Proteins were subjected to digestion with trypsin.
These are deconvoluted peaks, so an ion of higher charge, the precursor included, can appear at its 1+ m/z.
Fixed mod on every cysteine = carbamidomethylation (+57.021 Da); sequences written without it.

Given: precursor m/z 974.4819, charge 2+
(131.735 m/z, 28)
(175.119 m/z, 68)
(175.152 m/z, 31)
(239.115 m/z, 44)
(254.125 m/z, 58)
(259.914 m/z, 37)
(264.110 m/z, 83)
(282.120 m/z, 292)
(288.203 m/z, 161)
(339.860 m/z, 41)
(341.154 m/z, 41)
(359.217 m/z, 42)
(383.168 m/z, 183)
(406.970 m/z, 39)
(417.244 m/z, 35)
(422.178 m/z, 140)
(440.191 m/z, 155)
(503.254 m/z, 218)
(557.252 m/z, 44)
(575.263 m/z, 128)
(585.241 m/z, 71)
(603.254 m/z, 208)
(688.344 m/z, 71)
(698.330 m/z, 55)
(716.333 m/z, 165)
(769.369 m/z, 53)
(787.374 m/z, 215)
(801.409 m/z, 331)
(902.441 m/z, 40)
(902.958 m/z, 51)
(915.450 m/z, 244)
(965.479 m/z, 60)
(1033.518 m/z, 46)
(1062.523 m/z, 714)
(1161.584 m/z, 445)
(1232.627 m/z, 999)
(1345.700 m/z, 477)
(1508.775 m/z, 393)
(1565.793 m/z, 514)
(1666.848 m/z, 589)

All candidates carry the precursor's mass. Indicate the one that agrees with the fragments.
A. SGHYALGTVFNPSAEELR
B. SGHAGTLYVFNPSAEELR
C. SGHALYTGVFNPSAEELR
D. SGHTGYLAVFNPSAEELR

D, which is SGHTGYLAVFNPSAEELR. b and y ions matched: 12 for A, 12 for B, 12 for C and 20 for D.

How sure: confident, 99%
Marked peaks:
- y1, 175.119
- y2, 288.203
- y3, 417.244
- y7, 801.409
- y8, 915.450
- y9, 1062.523
- y10, 1161.584
- y11, 1232.627
- y12, 1345.700
- y13, 1508.775
- y14, 1565.793
- y15, 1666.848
- y16²⁺, 902.441
- b3, 282.120
- b4, 383.168
- b5, 440.191
- b6, 603.254
- b7, 716.333
- b8, 787.374
- b10, 1033.518
- b3-H2O, 264.110
- b5-H2O, 422.178
- b6-H2O, 585.241
- b7-H2O, 698.330
- b8-H2O, 769.369
- a3, 254.125
- a7, 688.344
- p-H2O²⁺, 965.479
- internal HT, 239.115